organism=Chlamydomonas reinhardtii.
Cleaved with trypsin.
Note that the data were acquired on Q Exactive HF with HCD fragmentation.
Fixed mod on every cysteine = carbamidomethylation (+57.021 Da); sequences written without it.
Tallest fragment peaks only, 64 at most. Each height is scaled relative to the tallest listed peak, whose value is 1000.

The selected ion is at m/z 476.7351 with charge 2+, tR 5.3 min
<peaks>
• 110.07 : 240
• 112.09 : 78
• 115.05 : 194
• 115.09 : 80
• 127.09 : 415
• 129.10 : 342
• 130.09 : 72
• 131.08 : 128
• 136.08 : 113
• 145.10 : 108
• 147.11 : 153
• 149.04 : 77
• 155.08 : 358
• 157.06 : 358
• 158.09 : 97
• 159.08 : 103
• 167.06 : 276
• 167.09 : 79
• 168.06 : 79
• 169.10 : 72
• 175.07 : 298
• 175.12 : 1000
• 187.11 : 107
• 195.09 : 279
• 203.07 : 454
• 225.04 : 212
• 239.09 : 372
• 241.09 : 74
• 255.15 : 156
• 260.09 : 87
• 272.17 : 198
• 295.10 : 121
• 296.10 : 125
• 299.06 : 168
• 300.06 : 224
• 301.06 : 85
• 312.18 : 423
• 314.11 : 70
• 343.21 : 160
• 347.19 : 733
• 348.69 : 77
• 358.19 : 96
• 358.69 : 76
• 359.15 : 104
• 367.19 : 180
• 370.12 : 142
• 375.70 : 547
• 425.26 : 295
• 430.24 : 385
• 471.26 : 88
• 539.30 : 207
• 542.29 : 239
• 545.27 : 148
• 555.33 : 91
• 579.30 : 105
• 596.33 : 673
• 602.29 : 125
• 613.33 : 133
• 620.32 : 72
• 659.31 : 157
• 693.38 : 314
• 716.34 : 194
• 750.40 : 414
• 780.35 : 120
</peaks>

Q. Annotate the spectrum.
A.
  175.12 y_1 +R
  312.18 y_2 +H
  425.26 y_3 +L
  539.30 y_4 +N
  596.33 y_5 +G
  693.38 y_6 +P
  347.19 y_6^2+
  750.40 y_7 +G
  375.70 y_7^2+
  203.07 b_2 +SD
  260.09 b_3 +G
  158.09 y_1-17
  579.30 y_5-17
  367.19 y_7-17^2+
  175.07 a_2
  127.09 internal GP-28
  155.08 internal GP
  110.07 immonium H
  112.09 immonium R-17

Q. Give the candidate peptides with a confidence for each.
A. SDGPGNLHR, 0.99
Further peaks fit a co-eluting peptide: KAEAAAATGGGNSAPR [z=3] - y_2 272.17, y_3 343.21, y_4 430.24, b_5 471.26, b_6 542.29, b_7 613.33